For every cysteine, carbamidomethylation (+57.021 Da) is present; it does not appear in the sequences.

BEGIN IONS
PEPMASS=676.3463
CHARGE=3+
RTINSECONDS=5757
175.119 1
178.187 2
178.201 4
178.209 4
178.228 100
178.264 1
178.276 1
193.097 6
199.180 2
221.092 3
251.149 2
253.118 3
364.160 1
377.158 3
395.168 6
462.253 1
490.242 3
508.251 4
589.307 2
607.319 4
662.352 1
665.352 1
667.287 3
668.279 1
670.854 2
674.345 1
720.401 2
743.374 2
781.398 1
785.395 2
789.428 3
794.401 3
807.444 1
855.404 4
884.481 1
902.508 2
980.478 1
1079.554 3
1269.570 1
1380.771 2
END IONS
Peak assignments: b3 395.168, b5 607.319, b4 508.251, y2 253.118, b3-H2O 377.158, b7-H2O 789.428, b4-H2O 490.242, b14-NH3++ 794.401, b5-H2O 589.307, b6 720.401, b12++ 670.854, b8-H2O 902.508, b13-H2O++ 743.374, b7 807.444, internal PEH 364.160
ID: EQHLVLSIPEHGYTIGYA - 90%
Modifications: none
Chemical formula: C93H139N23O28
Precursor mass error: +0.5 ppm
Explained intensity: 22%
Measured neutral mass: 2026.017 Da
Termini: one end was not made by the enzyme

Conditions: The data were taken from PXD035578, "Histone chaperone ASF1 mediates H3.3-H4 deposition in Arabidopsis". The sample material stems from Arabidopsis thaliana. The sample: strain: Col-0; method: IP-MS, 140 min gradient, Orbitrap. Enzymatic digestion was performed using trypsin. Fragmentation was carried out by HCD.